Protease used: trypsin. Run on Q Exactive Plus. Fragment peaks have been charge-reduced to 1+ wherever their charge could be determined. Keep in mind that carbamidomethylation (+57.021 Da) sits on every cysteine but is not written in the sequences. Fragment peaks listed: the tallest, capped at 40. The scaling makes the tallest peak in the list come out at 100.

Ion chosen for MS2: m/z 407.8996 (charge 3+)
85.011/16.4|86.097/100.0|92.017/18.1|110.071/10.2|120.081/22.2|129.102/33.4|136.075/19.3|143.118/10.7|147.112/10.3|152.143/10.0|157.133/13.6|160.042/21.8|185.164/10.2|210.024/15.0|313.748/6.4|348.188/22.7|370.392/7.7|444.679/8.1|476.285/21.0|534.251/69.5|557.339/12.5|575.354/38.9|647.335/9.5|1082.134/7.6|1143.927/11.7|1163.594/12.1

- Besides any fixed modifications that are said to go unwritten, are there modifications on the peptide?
  Nope.

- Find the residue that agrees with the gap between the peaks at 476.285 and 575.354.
  Measured gap 99.069 versus residue mass 99.068: a match to valine (V).

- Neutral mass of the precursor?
  1220.677 Da = 3 × (m/z − 1.00728).

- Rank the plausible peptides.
  KSLFVLGESNK, 99%

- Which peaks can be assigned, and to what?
  147.112 y1, 348.188 y3, 534.251 y5, 647.335 y6, 476.285 b4, 575.354 b5, 129.102 y1-H2O, 557.339 b5-H2O, 86.097 immonium L/I, 120.081 immonium F

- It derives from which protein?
  Large ribosomal subunit protein uL4 (rplD, A5FMY0), residues 152 to 162.

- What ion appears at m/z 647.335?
  Assignment for m/z 647.335: y6, i.e. the last 6 residues (LGESNK), charge 1+.

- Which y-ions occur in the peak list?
  y1, y3, y5 and y6.

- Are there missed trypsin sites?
  1 in total, after K1.